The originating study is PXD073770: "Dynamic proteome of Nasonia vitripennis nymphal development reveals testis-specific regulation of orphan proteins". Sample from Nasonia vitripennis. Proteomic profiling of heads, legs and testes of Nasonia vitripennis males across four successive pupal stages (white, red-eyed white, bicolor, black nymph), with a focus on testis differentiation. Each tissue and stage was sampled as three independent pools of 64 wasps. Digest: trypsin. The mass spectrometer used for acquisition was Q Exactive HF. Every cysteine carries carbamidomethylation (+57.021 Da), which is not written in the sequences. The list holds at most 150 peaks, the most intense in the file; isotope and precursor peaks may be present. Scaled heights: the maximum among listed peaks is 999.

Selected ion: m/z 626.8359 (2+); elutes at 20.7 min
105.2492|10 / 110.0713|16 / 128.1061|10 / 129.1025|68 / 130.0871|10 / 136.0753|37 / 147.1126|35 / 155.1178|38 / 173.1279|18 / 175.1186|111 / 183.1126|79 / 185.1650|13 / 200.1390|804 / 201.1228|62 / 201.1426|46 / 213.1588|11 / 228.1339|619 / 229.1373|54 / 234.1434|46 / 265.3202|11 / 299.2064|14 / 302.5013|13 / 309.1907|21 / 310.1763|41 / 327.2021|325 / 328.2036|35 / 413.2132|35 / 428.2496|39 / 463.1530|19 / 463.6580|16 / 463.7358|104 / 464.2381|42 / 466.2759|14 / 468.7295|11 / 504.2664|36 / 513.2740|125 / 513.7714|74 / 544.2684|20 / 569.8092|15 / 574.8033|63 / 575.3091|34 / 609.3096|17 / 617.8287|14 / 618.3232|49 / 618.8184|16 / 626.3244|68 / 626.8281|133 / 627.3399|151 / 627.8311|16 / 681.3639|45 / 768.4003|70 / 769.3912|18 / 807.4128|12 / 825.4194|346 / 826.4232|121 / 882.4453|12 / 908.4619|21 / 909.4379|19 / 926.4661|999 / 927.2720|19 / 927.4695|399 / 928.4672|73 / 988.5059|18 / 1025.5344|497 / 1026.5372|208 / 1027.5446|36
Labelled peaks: 175.1186: y1+, 466.2759: y3+, 681.3639: y5+, 768.4003: y6+, 825.4194: y7+, 413.2132: y7++, 926.4661: y8+, 463.7358: y8++, 1025.5344: y9+, 513.2740: y9++, 569.8092: y10++, 228.1339: b2+, 327.2021: b3+, 428.2496: b4+, 807.4128: y7-H2O+, 908.4619: y8-H2O+, 909.4379: y8-NH3+, 504.2664: y9-H2O++, 309.1907: b3-H2O+, 310.1763: b3-NH3+, 200.1390: a2+, 299.2064: a3+, 617.8287: precursor-H2O++, 618.3232: precursor-NH3++, 173.1279: int. VT-CO, 183.1126: int. VT-H2O, 185.1650: int. LV-CO, 201.1228: int. VT, 213.1588: int. LV, 136.0753: imm(Y), 201.1426: a2+ 13C, 229.1373: b2+ 13C, 328.2036: b3+ 13C, 464.2381: y8++ 13C, 513.7714: y9++ 13C, 826.4232: y7+ 13C, 927.4695: y8+ 13C, 928.4672: y8+ 13C2, 1026.5372: y9+ 13C, 1027.5446: y9+ 13C2
Possible peptides: {"NLVTGSTNYKR": "confident"}
Modified residues: none; Molecular formula: C53H89N17O18; Monoisotopic mass: 1251.6571 Da; Share of listed intensity explained: 86%; Bonds covered: 8 of 10; Protein's organism: Nasonia vitripennis; Neutral mass: 1251.657 Da